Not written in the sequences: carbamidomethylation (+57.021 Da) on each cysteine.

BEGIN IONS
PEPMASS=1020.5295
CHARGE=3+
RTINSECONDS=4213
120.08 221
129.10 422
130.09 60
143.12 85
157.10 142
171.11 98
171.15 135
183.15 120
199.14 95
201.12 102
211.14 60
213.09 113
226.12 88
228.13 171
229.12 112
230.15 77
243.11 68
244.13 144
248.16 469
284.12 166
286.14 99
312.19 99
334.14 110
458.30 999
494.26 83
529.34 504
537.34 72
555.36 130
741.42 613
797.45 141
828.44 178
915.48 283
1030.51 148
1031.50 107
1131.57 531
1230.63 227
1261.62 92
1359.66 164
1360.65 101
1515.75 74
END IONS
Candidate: VVDKINQMFEGLGLGVEVTDSSPDAPITK [99%]
Modifications: none
Elemental formula: C134H219N33O46S
Calculated monoisotopic mass: 3058.5533 Da
Precursor mass error: +4.4 ppm
Backbone bonds with an ion: 15 of 28
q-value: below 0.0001
From protein: VpsA (A0A191VM26)
Observed mass: 3058.567 Da
Residues the ladder does not order: D3-I5, N6-Q7, M8-G11, L12-L14, G15-V16, P23-D24, P26-I27, T28-K29
Assigned peaks: 120.08: imm F, 129.10: y1-H2O, 130.09: y1-NH3, 143.12: int GL-CO, 157.10: int GV, 171.11: int GL, 171.15: a2, 183.15: int PI-CO, 199.14: b2, 201.12: int VT, 211.14: int PI, 213.09: int PD, 228.13: int IN, 229.12: int VE, 230.15: y2-H2O, 243.11: int NQ, 244.13: int DK, 248.16: y2, 284.12: int PDA, 286.14: int GVE, 312.19: int PIT, 334.14: int FEG, 458.30: y4, 494.26: int PDAPI, 529.34: y5, 537.34: b5-H2O, 555.36: b5, 741.42: y7, 797.45: b7, 828.44: y8, 915.48: y9, 1030.51: y10, 1131.57: y11, 1230.63: y12, 1261.62: b11, 1359.66: y13, 1515.75: y15

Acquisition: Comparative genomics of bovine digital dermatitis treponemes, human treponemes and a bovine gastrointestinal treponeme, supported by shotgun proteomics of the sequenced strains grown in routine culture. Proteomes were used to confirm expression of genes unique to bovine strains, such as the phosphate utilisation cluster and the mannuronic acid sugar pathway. Sample details: material: cell pellet. The proteins had been digested by trypsin. Measurements were performed with Q Exactive as the instrument.